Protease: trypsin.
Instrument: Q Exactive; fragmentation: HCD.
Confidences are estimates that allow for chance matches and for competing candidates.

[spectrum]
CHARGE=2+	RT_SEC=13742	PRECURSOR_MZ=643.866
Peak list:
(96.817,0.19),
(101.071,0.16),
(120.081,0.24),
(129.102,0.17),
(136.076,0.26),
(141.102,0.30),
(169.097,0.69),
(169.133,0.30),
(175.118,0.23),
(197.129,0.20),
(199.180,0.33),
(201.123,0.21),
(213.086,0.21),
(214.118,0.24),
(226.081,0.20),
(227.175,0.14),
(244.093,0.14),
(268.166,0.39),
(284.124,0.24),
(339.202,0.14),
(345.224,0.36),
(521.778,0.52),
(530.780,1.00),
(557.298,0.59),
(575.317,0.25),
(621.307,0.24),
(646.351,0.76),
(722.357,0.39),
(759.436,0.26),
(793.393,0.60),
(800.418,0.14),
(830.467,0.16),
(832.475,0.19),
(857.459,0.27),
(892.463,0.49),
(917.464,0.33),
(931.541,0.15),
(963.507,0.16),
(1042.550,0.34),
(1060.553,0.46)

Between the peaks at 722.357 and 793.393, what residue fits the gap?
Observed 71.036, residue mass 71.037, matched to alanine (A).

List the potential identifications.
LIPAVATGNQFR (prob. 0.99)

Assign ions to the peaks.
y10++ 530.78
internal PA 169.10
y7+ 793.39
y10-H2O++ 521.78
y8+ 892.46
y10+ 1060.55
internal PAV 268.17
y6+ 722.36
y10-H2O+ 1042.55
a2+ 199.18
internal PA-CO 141.10
immonium F 120.08
y5+ 621.31
y1+ 175.12
y9+ 963.51
immonium Q 101.07
b2+ 227.18
internal PAVA 339.20

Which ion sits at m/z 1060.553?
The signal at m/z 1060.553 is annotated y10+: the last 10 residues (PAVATGNQFR), charge 1+.

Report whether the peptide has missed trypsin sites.
None.